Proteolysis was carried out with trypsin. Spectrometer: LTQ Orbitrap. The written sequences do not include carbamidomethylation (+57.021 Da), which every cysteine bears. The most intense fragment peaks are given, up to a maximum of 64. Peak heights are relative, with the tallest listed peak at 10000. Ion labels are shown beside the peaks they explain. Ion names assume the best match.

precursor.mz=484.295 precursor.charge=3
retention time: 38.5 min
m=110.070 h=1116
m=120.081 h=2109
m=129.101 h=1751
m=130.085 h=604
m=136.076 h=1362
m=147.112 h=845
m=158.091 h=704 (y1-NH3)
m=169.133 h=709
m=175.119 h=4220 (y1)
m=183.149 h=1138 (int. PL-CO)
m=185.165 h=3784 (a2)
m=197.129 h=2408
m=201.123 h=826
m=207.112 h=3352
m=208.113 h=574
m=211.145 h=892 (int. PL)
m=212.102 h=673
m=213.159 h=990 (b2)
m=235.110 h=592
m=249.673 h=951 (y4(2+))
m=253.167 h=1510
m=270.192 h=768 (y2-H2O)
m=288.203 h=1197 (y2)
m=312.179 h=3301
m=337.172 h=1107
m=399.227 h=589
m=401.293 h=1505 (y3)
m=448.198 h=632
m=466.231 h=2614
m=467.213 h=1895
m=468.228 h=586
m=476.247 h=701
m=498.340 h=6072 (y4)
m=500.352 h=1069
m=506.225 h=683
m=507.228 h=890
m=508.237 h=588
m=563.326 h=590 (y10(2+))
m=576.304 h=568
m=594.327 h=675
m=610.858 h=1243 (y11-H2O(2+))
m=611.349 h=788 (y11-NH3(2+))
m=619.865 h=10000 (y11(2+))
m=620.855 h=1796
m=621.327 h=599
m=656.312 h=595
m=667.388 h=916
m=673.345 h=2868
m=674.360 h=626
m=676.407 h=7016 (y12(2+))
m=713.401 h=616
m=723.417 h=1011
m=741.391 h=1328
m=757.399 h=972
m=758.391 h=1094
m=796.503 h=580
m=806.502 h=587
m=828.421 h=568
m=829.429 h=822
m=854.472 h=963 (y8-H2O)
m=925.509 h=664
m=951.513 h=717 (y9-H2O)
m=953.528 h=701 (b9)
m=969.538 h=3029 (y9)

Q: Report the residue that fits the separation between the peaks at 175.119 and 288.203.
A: The step is 113.084; leucine or isoleucine (L/I) has residue mass 113.084 and matches it.

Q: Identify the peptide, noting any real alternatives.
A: VLLRPSGTEPLIR, probability 99%

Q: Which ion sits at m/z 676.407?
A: At m/z 676.407: y12(2+), corresponding to the last 12 residues (LLRPSGTEPLIR), charge 2+.

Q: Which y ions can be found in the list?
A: y1, y2, y3, y4, y9, y10, y11 and y12.